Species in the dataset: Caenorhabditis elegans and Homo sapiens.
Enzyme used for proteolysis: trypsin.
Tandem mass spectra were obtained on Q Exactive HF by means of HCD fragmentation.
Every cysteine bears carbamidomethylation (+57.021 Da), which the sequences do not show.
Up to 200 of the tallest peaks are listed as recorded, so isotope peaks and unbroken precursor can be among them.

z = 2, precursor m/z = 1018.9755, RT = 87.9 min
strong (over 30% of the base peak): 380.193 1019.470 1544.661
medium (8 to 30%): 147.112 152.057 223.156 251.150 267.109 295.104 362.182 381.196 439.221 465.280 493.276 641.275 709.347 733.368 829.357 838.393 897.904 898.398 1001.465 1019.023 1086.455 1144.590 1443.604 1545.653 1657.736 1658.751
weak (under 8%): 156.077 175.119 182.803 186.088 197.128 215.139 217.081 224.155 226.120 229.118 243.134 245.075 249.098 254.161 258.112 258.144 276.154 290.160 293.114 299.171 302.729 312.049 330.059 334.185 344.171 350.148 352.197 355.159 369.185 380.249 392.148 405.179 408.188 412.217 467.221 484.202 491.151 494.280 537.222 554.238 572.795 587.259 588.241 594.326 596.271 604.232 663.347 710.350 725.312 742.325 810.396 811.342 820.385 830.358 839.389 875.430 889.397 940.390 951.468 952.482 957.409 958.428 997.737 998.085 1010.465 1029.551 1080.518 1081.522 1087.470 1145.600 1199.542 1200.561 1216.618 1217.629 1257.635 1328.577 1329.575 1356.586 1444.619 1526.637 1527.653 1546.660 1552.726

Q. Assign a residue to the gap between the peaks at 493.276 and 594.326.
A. The residue mass of threonine (T) is 101.048, which matches the gap of 101.050.

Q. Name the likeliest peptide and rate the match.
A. IEHITDEIEQSTSDYEK - secure

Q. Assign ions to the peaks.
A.
380.193 → b3
1544.661 → y13
1545.653 → y13 isotope
251.150 → internal HI
223.156 → internal HI-CO
493.276 → b4
439.221 → y3
1086.455 → y9
838.393 → b7
1657.736 → y14
829.357 → y7
381.196 → b3 isotope
147.112 → y1
362.182 → b3-H2O
898.398 → y15²⁺ isotope
897.904 → y15²⁺
267.109 → internal EH
1658.751 → y14 isotope
641.275 → y5
1443.604 → y12
709.347 → b6
465.280 → a4
258.144 → y2-H2O
276.154 → y2
957.409 → y8
742.325 → y6
1328.577 → y11
1199.542 → y10
940.390 → y8-NH3
467.221 → internal HITD
1526.637 → y13-H2O
1080.518 → b9
554.238 → y4
1444.619 → y12 isotope
249.098 → internal EH-H2O
951.468 → b8
1329.575 → y11 isotope
594.326 → b5
215.139 → a2
596.271 → b10-NH3²⁺
1010.465 → parent-NH3²⁺
1546.660 → y13 2nd isotope
810.396 → a7
839.389 → b7 isotope
1081.522 → b9 isotope
243.134 → b2
245.075 → internal DE
830.358 → y7 isotope
352.197 → a3
811.342 → y7-H2O
293.114 → internal YE
889.397 → y15-NH3²⁺
494.280 → b4 isotope
820.385 → b7-H2O
710.350 → b6 isotope
217.081 → internal TD
537.222 → y4-NH3

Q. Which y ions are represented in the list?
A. y1, y2, y3, y4, y5, y6, y7, y8, y9, y10, y11, y12, y13, y14 and y15.

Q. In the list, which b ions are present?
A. b2, b3, b4, b5, b6, b7, b8 and b9.

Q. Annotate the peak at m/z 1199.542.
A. m/z 1199.542: y10, the last 10 residues (IEQSTSDYEK), charge 1+.

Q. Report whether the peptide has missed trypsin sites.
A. No missed sites.